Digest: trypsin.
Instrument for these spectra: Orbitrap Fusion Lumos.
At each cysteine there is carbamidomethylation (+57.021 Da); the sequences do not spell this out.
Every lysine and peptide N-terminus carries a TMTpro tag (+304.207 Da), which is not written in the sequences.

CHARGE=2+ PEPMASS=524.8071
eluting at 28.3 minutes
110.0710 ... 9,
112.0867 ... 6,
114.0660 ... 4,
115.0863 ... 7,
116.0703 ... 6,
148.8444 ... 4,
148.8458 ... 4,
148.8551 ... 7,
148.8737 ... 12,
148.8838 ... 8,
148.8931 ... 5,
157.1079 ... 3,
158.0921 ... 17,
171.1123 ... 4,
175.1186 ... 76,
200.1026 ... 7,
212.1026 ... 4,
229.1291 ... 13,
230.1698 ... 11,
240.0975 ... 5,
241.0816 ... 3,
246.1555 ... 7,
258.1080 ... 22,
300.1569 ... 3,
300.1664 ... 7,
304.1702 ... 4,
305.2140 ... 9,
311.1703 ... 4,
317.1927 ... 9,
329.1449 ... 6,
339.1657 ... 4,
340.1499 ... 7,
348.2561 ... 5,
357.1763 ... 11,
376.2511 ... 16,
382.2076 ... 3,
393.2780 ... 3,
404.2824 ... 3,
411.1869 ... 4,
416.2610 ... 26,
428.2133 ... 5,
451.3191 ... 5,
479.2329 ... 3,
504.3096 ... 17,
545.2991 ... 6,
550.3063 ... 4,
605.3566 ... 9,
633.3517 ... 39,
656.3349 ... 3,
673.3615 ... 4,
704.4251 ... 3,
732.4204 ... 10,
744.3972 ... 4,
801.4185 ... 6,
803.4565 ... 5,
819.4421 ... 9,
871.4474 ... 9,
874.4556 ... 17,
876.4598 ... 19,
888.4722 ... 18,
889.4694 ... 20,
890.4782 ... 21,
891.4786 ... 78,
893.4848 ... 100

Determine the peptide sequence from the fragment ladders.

The precursor ion (m/z 524.8071, charge 2+) has a neutral mass of 1047.600 Da.

y-ion ladder, read starting at the C-terminus, from H2O plus a proton (19.018):
y1 175.1186: +156.1008 = R
y2 246.1555: +71.0369 = A
y3 317.1927: +71.0372 = A
y4 416.2610: +99.0683 = V
y5 545.2991: +129.0381 = E
y6 673.3615: +128.0624 = Q
Delta mass, final y ion to intact peptide (MH+): 375.25 = A with the terminal +304.21

b series, N-terminal end first, starting from the mass of a proton (1.007):
b1 376.2511: +375.2438 = A with the terminal +304.21
b2 504.3096: +128.0585 = Q
b3 633.3517: +129.0421 = E
b4 732.4204: +99.0687 = V
b5 803.4565: +71.0361 = A
Subtract the last b ion from the whole peptide (MH+, less water): 227.14 = perhaps A + R, or L/I + N, or Q + V (order unknown)

With a calculated mass of 1047.600 Da, AQEVAAR is the matched peptide.

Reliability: near certain
Peak labels: y1 +R 175.1186 | y2 +A 246.1555 | y3 +A 317.1927 | y4 +V 416.2610 | y5 +E 545.2991 | y6 +Q 673.3615 | b1 +A 376.2511 | b2 +Q 504.3096 | b3 +E 633.3517 | b4 +V 732.4204 | b5 +A 803.4565 | y1-H2O 157.1079 | y1-NH3 158.0921 | y2-NH3 229.1291 | y3-NH3 300.1664 | y6-NH3 656.3349 | a1 348.2561 | a3 605.3566 | a4 704.4251 | int. EVA 300.1569 | int. QEV-H2O 339.1657 | int. QEV 357.1763 | int. QEVA 428.2133 | immonium R-NH3 112.0867 | cleaved tag 305.2140